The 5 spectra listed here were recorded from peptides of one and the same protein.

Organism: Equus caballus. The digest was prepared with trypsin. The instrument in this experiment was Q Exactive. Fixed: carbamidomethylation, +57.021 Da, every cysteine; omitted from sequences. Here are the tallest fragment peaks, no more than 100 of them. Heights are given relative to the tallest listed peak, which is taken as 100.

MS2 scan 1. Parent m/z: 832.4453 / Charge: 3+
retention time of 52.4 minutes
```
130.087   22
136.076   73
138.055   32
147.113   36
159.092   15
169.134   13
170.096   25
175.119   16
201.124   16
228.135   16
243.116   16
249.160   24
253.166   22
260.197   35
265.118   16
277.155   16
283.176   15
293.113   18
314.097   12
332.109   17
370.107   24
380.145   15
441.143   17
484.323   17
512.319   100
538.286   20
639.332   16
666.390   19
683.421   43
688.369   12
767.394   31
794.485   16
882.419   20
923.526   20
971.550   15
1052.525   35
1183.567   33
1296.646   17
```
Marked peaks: 147.113 is y1, 260.197 is y2, 538.286 is y4, 639.332 is y5, 767.394 is y7, 882.419 is y8, 1052.525 is y10, 1183.567 is y11, 1296.646 is y12, 512.319 is b4, 666.390 is b6, 794.485 is b7, 923.526 is b8, 130.087 is y1-NH3, 253.166 is b2-NH3, 484.323 is a4, 249.160 is internal YL-CO, 265.118 is internal TY, 277.155 is internal YL, 283.176 is internal PGK, 293.113 is internal EY, 380.145 is internal TYD, 688.369 is internal PGKEYL, 136.076 is imm Y
Peptide call: LRLEPGKEYLIMGLDGATYDLK
ID confidence: 0.99

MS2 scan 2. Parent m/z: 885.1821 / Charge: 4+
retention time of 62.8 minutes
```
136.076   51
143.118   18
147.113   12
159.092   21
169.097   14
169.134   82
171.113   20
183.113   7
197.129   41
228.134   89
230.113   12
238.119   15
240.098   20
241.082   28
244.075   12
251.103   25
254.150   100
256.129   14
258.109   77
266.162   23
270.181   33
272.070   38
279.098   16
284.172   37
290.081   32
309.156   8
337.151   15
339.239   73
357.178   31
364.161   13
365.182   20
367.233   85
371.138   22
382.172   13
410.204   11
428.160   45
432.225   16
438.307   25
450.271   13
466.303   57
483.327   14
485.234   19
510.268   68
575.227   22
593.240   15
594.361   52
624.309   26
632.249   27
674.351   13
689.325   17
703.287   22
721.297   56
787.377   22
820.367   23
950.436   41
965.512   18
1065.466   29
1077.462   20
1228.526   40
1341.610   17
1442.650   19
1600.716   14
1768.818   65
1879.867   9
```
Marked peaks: 147.113 is y1, 284.172 is y2, 510.268 is y4, 624.309 is y5, 787.377 is y6, 950.436 is y7, 1065.466 is y8, 1228.526 is y9, 1341.610 is y10, 1442.650 is y11, 1600.716 is y13, 1768.818 is y15, 290.081 is b2, 593.240 is b5, 721.297 is b7, 820.367 is b8, 1077.462 is b10, 266.162 is y2-H2O, 272.070 is b2-H2O, 371.138 is b3-H2O, 428.160 is b4-H2O, 575.227 is b5-H2O, 632.249 is b6-H2O, 703.287 is b7-H2O, 228.134 is internal GAV, 230.113 is internal ASA, 238.119 is internal PAS-H2O, 254.150 is internal PVG, 256.129 is internal PAS, 270.181 is internal VGL, 357.178 is internal VQE, 364.161 is internal PEH, 367.233 is internal PVGL, 466.303 is internal PVGLV, 594.361 is internal PVGLVQ, 136.076 is imm Y
Peptide call: ECVGFGAVQEVPVGLVQPASATLYDYYNPEHK
ID confidence: 0.99

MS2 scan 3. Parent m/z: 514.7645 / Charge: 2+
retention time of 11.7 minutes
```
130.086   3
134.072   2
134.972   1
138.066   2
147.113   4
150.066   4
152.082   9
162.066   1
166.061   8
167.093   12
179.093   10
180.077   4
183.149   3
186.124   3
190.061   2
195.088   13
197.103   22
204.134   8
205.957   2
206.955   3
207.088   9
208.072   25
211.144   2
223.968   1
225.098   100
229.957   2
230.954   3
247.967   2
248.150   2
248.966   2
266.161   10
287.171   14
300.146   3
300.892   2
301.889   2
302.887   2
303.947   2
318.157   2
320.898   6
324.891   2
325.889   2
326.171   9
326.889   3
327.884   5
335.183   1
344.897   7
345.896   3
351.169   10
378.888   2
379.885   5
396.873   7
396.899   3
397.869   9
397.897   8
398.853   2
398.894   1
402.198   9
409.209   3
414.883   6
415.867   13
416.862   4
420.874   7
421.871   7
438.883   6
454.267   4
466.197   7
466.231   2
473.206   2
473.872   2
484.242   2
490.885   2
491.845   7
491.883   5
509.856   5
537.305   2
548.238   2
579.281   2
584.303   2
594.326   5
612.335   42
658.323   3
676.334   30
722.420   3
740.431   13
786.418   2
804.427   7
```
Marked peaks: 147.113 is y1, 204.134 is y2, 351.169 is y3, 466.197 is y4, 579.281 is y5, 676.334 is y6, 804.427 is y7, 225.098 is b2, 130.086 is y1-NH3, 186.124 is y2-H2O, 287.171 is y3-CH4SO, 402.198 is y4-CH4SO, 612.335 is y6-CH4SO, 658.323 is y6-H2O, 740.431 is y7-CH4SO, 786.418 is y7-H2O, 207.088 is b2-H2O, 335.183 is b3-H2O, 197.103 is a2, 326.171 is internal PLD, 454.267 is internal KPLD, 473.206 is internal PLDM(ox)
Peptide call: SHKPLDM(ox)GK
ID confidence: 0.99

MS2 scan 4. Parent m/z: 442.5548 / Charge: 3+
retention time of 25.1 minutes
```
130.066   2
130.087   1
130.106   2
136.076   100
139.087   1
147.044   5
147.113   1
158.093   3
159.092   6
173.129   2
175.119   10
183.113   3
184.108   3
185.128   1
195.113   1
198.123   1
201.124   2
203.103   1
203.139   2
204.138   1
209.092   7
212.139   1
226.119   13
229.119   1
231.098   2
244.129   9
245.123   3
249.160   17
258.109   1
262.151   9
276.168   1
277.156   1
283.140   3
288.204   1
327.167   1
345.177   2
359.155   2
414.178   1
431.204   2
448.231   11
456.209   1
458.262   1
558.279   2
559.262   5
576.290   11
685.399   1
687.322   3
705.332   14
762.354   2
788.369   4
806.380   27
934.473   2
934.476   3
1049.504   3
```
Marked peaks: 175.119 is y1, 262.151 is y2, 448.231 is y3, 576.290 is y4, 705.332 is y5, 806.380 is y6, 934.473 is y7, 1049.504 is y8, 277.156 is b2, 158.093 is y1-NH3, 245.123 is y2-NH3, 431.204 is y3-NH3, 558.279 is y4-H2O, 559.262 is y4-NH3, 687.322 is y5-H2O, 788.369 is y6-H2O, 249.160 is a2, 201.124 is internal LD-CO, 203.103 is internal TE-CO, 229.119 is internal LD, 231.098 is internal TE, 244.129 is internal DK, 258.109 is internal EQ, 327.167 is internal DKT-H2O, 345.177 is internal DKT, 359.155 is internal TEQ, 458.262 is internal LDKT, 136.076 is imm Y, 159.092 is imm W
Peptide call: YLDKTEQWSR
ID confidence: 0.99

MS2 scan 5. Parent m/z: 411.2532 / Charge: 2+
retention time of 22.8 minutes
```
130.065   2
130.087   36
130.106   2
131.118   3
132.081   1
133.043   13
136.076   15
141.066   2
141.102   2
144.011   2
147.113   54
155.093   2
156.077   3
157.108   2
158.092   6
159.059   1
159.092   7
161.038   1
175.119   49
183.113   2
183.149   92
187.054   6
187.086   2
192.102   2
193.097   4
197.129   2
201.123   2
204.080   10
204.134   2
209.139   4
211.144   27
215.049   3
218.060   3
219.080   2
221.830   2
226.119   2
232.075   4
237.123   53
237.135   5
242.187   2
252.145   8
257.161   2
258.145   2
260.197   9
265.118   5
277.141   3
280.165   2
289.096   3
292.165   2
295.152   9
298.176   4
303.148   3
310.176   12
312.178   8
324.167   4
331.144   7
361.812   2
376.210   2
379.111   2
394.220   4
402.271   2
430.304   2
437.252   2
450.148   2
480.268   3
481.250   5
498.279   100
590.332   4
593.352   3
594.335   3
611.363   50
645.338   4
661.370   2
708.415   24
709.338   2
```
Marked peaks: 175.119 is y1, 312.178 is y2, 498.279 is y4, 611.363 is y5, 708.415 is y6, 211.144 is b2, 157.108 is y1-H2O, 158.092 is y1-NH3, 295.152 is y2-NH3, 394.220 is y3-NH3, 480.268 is y4-H2O, 481.250 is y4-NH3, 593.352 is y5-H2O, 594.335 is y5-NH3, 183.149 is a2, 183.113 is internal IS-H2O, 201.123 is internal IS, 209.139 is internal VH-CO, 237.135 is internal VH, 280.165 is internal PIS-H2O, 298.176 is internal PIS, 324.167 is internal SVH, 437.252 is internal ISVH
Peptide call: LPISVHR
ID confidence: 0.99

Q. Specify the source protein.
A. C4a anaphylatoxin (LOC100059239, A0A9L0R7H5).